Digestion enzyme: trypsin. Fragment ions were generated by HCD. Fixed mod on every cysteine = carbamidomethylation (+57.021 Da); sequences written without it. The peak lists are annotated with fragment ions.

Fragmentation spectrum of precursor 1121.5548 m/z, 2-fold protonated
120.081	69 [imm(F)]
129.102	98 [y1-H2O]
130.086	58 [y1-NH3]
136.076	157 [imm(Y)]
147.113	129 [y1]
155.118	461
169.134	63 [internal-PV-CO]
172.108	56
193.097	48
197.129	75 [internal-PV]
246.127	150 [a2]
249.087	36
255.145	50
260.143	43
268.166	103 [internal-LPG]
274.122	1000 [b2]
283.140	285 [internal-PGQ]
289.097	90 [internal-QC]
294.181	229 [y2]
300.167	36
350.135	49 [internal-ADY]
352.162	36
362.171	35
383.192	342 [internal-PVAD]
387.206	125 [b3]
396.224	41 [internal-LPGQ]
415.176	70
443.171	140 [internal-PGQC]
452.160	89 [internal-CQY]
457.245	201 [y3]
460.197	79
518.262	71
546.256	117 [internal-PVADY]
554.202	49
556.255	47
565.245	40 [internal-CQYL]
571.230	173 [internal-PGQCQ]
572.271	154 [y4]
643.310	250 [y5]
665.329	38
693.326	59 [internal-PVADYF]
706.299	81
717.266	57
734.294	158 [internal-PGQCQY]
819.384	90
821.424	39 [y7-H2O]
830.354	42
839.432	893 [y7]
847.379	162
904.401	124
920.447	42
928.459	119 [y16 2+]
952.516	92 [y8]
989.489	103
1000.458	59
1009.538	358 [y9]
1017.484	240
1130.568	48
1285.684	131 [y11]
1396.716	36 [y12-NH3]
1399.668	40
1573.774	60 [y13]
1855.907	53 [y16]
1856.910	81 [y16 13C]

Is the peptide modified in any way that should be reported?
Yes. Present: carbamylation on the N-terminus.

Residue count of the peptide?
Number of residues: 19.

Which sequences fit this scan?
(+43.01)-VMLPGQCQYLGLPVADYFK - confident, 99%

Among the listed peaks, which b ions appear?
b2 and b3.